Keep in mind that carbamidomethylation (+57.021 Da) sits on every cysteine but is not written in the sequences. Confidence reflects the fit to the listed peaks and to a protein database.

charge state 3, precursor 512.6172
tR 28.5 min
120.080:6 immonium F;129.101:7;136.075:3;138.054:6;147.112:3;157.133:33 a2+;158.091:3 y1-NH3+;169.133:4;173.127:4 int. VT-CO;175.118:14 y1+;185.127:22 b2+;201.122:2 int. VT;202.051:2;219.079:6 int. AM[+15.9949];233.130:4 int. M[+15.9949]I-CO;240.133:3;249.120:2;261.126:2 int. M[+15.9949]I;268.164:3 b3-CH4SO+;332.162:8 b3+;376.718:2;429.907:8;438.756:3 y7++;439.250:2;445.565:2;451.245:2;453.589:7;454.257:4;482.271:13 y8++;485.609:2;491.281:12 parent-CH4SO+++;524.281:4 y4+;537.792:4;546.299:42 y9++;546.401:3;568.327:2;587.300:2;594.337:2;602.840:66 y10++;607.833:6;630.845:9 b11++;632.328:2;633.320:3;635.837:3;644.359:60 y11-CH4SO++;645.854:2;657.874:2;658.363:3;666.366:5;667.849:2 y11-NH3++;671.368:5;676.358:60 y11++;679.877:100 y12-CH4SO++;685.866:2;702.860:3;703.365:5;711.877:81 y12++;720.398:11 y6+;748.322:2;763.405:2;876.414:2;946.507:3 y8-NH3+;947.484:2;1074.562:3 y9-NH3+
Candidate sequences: {"IAM[+15.9949]IQSRPVTFTR": 0.99}
Modified residues: oxidation on M3 | Chemical formula: C67H114N20O19S | Theoretical neutral mass: 1534.8290 Da | Precursor mass error: +0.5 ppm | Intensity explained: 82% | Backbone bonds with an ion: 10 of 12 | Protein match: Vitellogenin-6 (vit-6, P18948) | Organism: Caenorhabditis elegans | Order not shown by the fragments: P8-V9, T10-F11

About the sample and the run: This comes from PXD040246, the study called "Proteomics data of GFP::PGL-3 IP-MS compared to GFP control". This one is from Caenorhabditis elegans. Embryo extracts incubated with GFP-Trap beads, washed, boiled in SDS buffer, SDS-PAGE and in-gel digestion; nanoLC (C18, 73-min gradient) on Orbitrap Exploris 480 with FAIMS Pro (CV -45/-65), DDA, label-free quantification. The sample: material: embryos; treatment: heat stress (26 °C); extract: GFP-Trap immunoprecipitation. The protein sample was treated with trypsin for digestion. The peptide ions were fragmented by HCD; the mass spectrometer was Orbitrap Exploris 480.